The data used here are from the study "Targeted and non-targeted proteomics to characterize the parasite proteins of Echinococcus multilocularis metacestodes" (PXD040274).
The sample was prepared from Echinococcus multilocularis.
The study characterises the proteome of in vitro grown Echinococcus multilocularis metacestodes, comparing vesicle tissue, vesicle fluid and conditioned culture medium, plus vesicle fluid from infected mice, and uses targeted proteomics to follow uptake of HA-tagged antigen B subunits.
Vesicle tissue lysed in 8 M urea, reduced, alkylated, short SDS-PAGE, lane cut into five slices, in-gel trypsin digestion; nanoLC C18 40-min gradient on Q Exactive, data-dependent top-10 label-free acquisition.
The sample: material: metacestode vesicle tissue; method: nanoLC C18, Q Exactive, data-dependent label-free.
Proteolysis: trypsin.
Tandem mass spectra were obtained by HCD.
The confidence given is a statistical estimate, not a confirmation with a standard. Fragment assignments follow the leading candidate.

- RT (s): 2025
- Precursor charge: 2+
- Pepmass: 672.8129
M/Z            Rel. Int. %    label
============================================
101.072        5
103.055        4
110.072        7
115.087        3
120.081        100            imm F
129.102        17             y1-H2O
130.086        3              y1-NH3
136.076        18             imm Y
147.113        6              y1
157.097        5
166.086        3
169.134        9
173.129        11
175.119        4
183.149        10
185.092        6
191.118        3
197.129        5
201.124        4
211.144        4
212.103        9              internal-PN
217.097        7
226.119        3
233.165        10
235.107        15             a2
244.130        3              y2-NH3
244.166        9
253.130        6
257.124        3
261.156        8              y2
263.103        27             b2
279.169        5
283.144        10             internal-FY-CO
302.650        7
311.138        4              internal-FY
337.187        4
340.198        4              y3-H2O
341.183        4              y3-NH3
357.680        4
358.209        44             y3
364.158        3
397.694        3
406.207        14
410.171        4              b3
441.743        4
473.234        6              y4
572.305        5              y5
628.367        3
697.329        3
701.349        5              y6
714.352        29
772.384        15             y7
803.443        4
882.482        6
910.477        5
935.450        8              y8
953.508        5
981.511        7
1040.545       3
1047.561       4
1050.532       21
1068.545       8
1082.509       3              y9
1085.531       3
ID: FDFYAEVDPNK, probability 99%
Error: +5.8 ppm | Intensity explained: 54% | Backbone bonds with an ion: 9 of 10 | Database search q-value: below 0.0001 | Protein match: Hsp90 co chaperone tebp (EmuJ_001059400, A0A068YKV0) | Residues: 61-71 | Species: Echinococcus multilocularis | Precursor neutral mass: 1343.611 Da